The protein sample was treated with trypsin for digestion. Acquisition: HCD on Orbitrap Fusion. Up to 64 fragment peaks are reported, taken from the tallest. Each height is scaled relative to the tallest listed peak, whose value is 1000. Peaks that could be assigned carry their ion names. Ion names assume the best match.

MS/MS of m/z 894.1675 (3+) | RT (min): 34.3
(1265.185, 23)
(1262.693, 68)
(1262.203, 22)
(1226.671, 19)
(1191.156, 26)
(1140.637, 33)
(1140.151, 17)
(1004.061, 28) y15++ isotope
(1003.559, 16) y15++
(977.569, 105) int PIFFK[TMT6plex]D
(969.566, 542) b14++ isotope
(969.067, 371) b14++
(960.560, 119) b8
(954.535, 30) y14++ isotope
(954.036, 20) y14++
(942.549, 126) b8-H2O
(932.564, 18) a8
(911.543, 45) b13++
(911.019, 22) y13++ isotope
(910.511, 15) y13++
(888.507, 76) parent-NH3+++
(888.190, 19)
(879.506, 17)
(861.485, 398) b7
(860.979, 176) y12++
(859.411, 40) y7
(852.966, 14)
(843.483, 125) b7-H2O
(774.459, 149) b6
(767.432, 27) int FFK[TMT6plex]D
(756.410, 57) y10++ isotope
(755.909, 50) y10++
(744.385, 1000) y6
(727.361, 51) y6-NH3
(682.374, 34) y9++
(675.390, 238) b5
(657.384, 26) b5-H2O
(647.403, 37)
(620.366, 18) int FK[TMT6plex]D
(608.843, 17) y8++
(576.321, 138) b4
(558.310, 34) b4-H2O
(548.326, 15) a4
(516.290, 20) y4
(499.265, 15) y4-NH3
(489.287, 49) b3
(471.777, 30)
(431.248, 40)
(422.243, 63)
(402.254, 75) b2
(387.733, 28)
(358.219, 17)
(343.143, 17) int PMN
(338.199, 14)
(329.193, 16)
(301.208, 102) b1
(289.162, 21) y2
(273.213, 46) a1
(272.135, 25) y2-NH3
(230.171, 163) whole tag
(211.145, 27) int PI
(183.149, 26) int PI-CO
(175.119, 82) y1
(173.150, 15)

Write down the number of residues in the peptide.
Residues: 20.

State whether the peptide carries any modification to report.
Yes, the peptide is modified: a TMT 6/10/11-plex tag on the N-terminus and a TMT 6/10/11-plex tag on K13.

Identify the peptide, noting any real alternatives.
[TMT6plex]-ATSSVVSVPIFFK[TMT6plex]DPMNINR
Assignment confidence: confident, 99%
Also possible: -

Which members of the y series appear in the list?
y1, y2, y4, y6, y7, y8, y9, y10, y12, y13, y14 and y15.

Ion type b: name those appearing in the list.
b1, b2, b3, b4, b5, b6, b7, b8, b13 and b14.

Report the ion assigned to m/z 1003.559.
The signal at m/z 1003.559 corresponds to y15++, namely the last 15 residues (VSVPIFFKDPMNINR), charge 2+.